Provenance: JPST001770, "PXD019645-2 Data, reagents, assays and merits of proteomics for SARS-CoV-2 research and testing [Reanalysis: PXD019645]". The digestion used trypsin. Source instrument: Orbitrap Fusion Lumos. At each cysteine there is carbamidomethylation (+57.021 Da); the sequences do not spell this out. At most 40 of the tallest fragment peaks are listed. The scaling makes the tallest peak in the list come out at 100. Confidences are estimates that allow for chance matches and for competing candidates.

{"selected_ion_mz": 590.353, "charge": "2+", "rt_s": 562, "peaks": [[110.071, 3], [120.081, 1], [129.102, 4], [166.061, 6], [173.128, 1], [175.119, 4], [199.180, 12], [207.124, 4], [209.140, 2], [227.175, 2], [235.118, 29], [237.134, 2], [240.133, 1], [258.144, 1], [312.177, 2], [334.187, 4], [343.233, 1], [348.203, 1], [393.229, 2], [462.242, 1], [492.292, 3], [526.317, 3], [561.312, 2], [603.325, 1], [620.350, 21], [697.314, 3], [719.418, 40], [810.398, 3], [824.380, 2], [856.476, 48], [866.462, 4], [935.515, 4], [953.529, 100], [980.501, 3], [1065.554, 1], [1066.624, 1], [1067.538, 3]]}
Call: LIPHVQVFAR - near certain, 99%
Mods: none
Molecular formula: C56H90N16O12
Cleavages seen: 6 of 9
Residues whose order the peaks leave open: V7-A9
Ion assignments: imm(H) (110.071), imm(F) (120.081), y1 (175.119), a2 (199.180), int(PH-28) (207.124), int(HV-28) (209.140), b2 (227.175), int(PH) (235.118), int(HV) (237.134), int(PHV) (334.187), int(IPH) (348.203), int(PHVQ) (462.242), y4 (492.292), int(PHVQV) (561.312), y5-17 (603.325), y5 (620.350), y6 (719.418), y7 (856.476), y8 (953.529)